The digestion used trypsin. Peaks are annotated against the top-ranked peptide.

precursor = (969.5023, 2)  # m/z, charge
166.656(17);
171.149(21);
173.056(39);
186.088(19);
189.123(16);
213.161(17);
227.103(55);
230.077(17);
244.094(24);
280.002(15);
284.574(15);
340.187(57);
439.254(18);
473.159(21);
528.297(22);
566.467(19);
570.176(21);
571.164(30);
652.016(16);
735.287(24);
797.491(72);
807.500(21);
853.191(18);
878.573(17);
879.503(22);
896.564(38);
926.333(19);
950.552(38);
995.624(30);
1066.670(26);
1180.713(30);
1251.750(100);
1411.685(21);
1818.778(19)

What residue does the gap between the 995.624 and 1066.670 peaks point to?
The gap amounts to 71.046; the matching residue is alanine (A) at residue mass 71.037.

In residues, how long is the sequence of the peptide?
A total of 19 residues.

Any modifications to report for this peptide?
None.

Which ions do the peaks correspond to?
y12 1251.75
y7 797.49
int LPE 340.19
int PE 227.10
b2 173.06
y8 896.56
y9 995.62
b6-17 571.16
y11 1180.71
y10 1066.67
b3 244.09
y5 528.30
b6-18 570.18
b5 473.16
b10-17 926.33
int AN 186.09
int PEIV 439.25
int IV 213.16
int ND 230.08
y2 189.12

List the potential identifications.
DGANDDVANAVVRLPEIVA, near certain

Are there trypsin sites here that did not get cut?
Cleavage did not occur after R13; the total is 1.